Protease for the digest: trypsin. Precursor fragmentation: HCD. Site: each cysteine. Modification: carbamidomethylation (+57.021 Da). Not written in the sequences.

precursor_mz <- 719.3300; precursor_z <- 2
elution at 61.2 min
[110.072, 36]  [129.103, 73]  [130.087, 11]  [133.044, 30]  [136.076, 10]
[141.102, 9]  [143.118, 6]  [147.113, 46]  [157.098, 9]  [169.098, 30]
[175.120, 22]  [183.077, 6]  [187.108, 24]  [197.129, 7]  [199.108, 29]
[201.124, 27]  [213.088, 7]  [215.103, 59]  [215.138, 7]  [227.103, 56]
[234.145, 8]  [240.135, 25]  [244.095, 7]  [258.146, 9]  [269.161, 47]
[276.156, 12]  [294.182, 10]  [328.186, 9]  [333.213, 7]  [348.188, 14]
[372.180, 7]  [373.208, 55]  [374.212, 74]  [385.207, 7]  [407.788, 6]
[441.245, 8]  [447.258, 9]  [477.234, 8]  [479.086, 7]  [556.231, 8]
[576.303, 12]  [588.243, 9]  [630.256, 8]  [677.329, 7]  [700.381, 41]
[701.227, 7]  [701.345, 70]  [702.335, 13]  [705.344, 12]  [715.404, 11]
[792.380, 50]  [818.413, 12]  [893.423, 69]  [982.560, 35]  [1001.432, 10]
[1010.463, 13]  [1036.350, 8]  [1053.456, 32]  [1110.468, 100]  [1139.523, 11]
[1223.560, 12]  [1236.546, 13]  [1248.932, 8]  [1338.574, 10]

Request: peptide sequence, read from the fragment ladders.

In neutral form, the 2+ precursor at m/z 719.3300 has a mass of 1436.645 Da.

Here is the y series, read from the C-terminus and starting from water plus a proton (19.018):
y1 147.113: +128.095 = K
y3 333.213: +186.100 = a gap, perhaps S + V
y4 447.258: +114.045 = N
y5 576.303: +129.045 = E
y6 705.344: +129.041 = E
y7 792.380: +87.036 = S
y8 893.423: +101.043 = T
y9 1053.456: +160.033 = C(+57.02)
y10 1110.468: +57.012 = G
y11 1223.560: +113.092 = L/I
y12 1338.574: +115.014 = D
Step from the final y ion to the whole peptide (MH+): 99.08 = V

The b series is read from the N-terminus and starts from a proton (1.007):
b2 215.103: +214.096 = a gap, perhaps D + V
b3 328.186: +113.083 = L/I
b4 385.207: +57.021 = G

These steps get as far as VDLGCTSEEN[186.100]K, leaving the gaps open. L = Leu or Ile.

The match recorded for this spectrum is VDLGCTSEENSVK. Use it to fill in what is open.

SV accounts for the 186.100 gap (calc. 186.100).
Calculated mass 1436.645 Da; observed 1436.645 Da.

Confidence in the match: firm, 99%
Fragment matches:
- y1-18, 129.103
- y1-17, 130.087
- imm C(cam), 133.044
- y1, 147.113
- a2, 187.108
- b2, 215.103
- b3, 328.186
- y3, 333.213
- b4, 385.207
- y4, 447.258
- y5, 576.303
- y6, 705.344
- y7, 792.380
- y8, 893.423
- y9, 1053.456
- y10, 1110.468
- y11, 1223.560
- y12, 1338.574